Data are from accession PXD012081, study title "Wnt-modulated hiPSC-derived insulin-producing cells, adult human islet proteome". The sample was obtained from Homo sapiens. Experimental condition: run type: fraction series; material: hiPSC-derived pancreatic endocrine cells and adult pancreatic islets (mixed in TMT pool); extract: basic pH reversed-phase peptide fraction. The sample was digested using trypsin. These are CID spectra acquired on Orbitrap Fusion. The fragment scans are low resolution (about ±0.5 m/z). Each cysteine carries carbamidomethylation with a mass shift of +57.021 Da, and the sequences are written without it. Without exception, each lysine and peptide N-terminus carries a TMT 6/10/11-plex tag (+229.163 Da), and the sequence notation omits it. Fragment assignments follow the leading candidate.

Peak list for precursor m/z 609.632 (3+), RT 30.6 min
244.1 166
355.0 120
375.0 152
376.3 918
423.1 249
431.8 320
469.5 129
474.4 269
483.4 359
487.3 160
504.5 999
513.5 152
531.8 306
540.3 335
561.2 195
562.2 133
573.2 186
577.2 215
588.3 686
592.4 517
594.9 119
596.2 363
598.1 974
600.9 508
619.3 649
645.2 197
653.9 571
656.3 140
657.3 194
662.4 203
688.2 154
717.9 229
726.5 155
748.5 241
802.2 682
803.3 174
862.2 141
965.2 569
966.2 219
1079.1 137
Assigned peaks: {"376.3": "y1", "504.5": "y2", "619.3": "y3", "748.5": "y4", "375.0": "y4++", "862.2": "y5", "431.8": "y5++", "513.5": "y6++", "573.2": "b3", "688.2": "b4", "802.2": "b5", "483.4": "b6++", "540.3": "b7++", "662.4": "b9++", "726.5": "b10++", "487.3": "y2-NH3", "474.4": "b6-H2O++", "803.3": "b5 isotope"}
First choice: EVDDNYNEDQK, very high
PTMs: only the fixed ones | Molecular formula: C71[13C]8H121N17[15N]2O30 | Theoretical neutral mass: 1825.8736 Da | Observed mass: 1825.874 Da